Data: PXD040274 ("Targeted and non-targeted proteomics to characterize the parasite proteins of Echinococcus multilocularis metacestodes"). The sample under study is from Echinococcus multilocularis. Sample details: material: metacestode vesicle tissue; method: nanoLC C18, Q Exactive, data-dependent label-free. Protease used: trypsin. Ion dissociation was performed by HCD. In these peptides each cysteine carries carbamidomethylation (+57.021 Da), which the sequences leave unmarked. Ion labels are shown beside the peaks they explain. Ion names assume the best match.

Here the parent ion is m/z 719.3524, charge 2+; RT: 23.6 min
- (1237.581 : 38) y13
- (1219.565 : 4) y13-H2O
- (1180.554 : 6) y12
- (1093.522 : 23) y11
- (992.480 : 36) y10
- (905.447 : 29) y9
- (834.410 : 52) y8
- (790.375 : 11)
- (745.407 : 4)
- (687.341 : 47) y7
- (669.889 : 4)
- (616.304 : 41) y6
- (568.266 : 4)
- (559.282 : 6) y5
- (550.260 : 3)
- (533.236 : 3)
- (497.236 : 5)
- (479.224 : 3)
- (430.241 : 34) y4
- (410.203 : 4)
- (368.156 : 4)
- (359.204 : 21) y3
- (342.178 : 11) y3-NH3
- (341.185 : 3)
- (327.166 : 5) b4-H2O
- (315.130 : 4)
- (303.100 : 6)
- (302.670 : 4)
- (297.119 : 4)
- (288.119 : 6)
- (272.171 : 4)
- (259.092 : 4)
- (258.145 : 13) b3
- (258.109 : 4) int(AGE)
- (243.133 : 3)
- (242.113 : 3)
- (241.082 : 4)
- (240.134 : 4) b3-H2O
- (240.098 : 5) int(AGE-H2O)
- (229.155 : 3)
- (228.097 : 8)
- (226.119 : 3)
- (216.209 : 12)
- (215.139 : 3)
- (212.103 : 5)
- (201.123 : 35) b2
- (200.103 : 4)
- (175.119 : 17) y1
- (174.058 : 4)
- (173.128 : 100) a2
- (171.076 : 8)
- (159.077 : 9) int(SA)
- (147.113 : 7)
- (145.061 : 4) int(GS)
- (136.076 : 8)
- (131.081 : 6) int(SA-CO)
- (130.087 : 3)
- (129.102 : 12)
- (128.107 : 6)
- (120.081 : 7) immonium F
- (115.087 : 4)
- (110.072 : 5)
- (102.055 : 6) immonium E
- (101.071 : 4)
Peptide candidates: {"SIGSTSAFAGEAPSR": "99%"}
Molecular formula: C60H96N18O23
Share of listed intensity explained: 75%
Protein match: RhoGAP domain containing protein (A0A068Y5H5)
Observed mass: 1436.690 Da
Order taken from the database: S1-I2, P13-S14